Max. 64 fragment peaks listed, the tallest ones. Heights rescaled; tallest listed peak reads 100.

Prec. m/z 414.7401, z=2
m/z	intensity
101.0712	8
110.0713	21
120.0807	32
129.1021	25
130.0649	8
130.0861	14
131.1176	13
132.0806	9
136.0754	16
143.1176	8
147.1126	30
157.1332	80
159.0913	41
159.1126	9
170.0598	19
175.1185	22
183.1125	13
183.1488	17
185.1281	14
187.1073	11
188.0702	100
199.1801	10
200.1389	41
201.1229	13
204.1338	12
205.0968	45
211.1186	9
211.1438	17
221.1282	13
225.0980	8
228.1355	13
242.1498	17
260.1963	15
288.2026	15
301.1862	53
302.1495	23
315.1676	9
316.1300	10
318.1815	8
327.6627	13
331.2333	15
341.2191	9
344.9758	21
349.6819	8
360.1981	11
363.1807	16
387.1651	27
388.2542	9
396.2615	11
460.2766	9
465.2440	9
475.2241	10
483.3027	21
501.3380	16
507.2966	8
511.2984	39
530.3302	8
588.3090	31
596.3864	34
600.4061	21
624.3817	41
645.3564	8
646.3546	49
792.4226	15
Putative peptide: WPKVNGK, 0.80 or another sequence or form, 0.20
Precursor neutral mass: 827.466 Da
Fragment assignments:
129.10 y1-H2O
130.09 y1-NH3
147.11 y1
159.09 immonium W
187.11 y2-NH3
204.13 y2
318.18 y3
511.30 b4

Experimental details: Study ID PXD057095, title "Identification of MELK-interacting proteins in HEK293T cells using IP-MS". organism=Homo sapiens. Experimental condition: strain: HEK293T; material: cell lysate; extract: anti-FLAG immunoprecipitate, 3×FLAG peptide eluate; time: 48 h after transfection. Digestion protease: trypsin. Instrument: Q Exactive HF, HCD.